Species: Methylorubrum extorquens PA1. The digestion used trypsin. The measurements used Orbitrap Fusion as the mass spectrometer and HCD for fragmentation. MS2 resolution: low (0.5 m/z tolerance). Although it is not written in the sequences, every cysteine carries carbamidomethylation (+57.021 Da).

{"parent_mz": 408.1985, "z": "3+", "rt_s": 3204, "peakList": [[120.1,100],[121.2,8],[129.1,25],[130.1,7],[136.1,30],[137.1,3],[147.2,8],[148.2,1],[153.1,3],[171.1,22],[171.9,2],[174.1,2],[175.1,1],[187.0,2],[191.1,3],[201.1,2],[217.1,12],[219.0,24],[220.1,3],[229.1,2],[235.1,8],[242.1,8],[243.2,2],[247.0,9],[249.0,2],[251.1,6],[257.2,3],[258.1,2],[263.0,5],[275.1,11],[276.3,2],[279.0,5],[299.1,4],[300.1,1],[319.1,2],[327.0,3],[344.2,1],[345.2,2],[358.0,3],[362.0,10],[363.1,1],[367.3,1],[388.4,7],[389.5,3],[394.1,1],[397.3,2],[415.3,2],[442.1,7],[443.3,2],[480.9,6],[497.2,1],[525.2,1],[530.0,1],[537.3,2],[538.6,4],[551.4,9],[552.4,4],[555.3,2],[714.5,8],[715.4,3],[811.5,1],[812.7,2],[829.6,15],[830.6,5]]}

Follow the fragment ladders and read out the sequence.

The precursor sits at m/z 408.1985 with charge 3+, so the neutral mass is 1221.574 Da.

y series, reading in from the C-terminus, initial value water plus a proton (19.018):
y1 147.2: +128.2 = K/Q
y2 275.1: +127.9 = K/Q
y3 388.4: +113.3 = L/I
y4 551.4: +163.0 = Y
y5 714.5: +163.1 = Y
y6 829.6: +115.1 = D
Delta mass, final y ion to intact peptide (MH+): 393.0 = an unassigned stretch

Putting the steps together: [gap 393.0]DYYL(K/Q)(K/Q). This is not a full sequence. L is written for L/I.

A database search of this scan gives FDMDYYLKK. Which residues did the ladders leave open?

393.0: FDM, 393.136 by calculation
The whole peptide comes to 1221.574 Da, against 1221.574 measured.

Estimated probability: 99%
Peak assignments: [(120.1, "immonium F"), (129.1, "y1-18"), (136.1, "immonium Y"), (147.2, "y1"), (235.1, "a2"), (263.0, "b2"), (275.1, "y2"), (388.4, "y3"), (389.5, "y3+i"), (480.9, "y7^2"), (551.4, "y4"), (552.4, "y4+i"), (714.5, "y5"), (715.4, "y5+i"), (829.6, "y6"), (830.6, "y6+i")]